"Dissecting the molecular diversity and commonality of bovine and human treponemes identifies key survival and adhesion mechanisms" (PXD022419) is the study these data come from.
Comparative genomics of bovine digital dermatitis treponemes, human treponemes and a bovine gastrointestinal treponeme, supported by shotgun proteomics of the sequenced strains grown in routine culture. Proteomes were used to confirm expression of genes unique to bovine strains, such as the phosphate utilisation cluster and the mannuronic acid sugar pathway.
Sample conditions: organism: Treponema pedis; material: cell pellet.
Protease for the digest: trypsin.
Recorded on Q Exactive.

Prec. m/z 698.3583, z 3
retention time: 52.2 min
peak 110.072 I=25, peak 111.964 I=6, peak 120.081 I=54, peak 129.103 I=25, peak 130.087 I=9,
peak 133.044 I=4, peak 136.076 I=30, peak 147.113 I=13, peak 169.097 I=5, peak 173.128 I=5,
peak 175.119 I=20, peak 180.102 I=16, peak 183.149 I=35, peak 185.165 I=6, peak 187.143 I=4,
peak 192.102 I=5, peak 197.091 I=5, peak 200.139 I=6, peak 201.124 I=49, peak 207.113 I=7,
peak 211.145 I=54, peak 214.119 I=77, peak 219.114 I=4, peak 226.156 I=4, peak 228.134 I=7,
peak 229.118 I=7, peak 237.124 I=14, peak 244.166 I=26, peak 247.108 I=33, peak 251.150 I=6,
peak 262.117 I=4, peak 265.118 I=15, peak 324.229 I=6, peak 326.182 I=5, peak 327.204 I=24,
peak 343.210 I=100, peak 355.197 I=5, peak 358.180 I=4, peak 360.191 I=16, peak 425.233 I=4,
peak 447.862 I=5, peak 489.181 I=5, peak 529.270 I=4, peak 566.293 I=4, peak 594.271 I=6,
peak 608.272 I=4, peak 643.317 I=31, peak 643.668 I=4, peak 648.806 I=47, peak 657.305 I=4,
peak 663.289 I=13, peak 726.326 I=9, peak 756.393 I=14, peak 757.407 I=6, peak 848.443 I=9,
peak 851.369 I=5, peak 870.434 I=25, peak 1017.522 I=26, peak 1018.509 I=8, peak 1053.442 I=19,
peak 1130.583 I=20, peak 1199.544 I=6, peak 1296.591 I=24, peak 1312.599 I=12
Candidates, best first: {"VNIM[Oxidation]PIIPPGMEAHGFEPK": 0.85, "none of these": 0.15}
Elemental formula: C95H149N23O26S2; Calculated mass: 2092.0486 Da; Mass error: +2.2 ppm; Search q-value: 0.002; Measured neutral mass: 2092.053 Da; Residues the ladder does not order: V1-N2, M4-I7, P9-E17
Identified fragments:
110.072 immonium H
120.081 immonium F
129.103 y1-H2O
130.087 y1-NH3
147.113 y1
197.091 b2-NH3
214.119 b2
226.156 y2-H2O
244.166 y2
324.229 PII internal
327.204 b3
355.197 y3-H2O
358.180 IM[Oxidation]P internal
648.806 y12²⁺
1199.544 y11